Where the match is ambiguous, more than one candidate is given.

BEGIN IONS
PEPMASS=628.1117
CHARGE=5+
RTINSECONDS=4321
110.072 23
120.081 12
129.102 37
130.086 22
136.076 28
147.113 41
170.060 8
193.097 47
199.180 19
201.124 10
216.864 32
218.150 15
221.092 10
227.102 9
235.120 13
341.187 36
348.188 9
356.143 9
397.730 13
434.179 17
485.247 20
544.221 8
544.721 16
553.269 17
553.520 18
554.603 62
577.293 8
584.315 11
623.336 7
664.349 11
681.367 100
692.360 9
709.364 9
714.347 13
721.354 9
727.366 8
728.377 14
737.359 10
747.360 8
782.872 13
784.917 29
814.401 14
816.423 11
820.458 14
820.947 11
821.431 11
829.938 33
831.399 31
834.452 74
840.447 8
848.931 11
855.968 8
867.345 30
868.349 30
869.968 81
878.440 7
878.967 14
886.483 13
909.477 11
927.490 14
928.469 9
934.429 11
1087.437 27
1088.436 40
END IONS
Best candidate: ELQREALSPEEVQSVQEHLGYHSDSLR
P(correct): 90%
Modified residues: none; Elemental formula: C133H210N40O48; Calculated monoisotopic mass: 3135.5221 Da; Mass error: -0.0 ppm; Organism: Mus musculus; Precursor neutral mass: 3135.522 Da
Ion assignments:
mz,ion
136.076,immonium Y
110.072,immonium H
927.490,b8
814.401,y14(2+)
714.347,y6
934.429,y8
909.477,b8-H2O
737.359,y19(3+)
721.354,y12(2+)
709.364,b6-H2O
727.366,b6
840.447,b7
577.293,y5
878.440,y15(2+)
Looks chimeric with: GYPHLCSICDLPVHSNK/3 at m/z 628.30, with y1 147.113, b2 221.092, y3 348.188, y4 485.247, y5 584.315, y6 681.367

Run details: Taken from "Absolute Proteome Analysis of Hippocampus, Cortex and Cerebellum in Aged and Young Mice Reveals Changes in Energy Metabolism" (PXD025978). In terms of species, the sample is from Mus musculus. Recorded for this sample: strain: C57BL/10J; extract: SDS lysate, MED FASP LysC and trypsin digest. enzyme=trypsin. Instrument and fragmentation method: Q Exactive HF, HCD.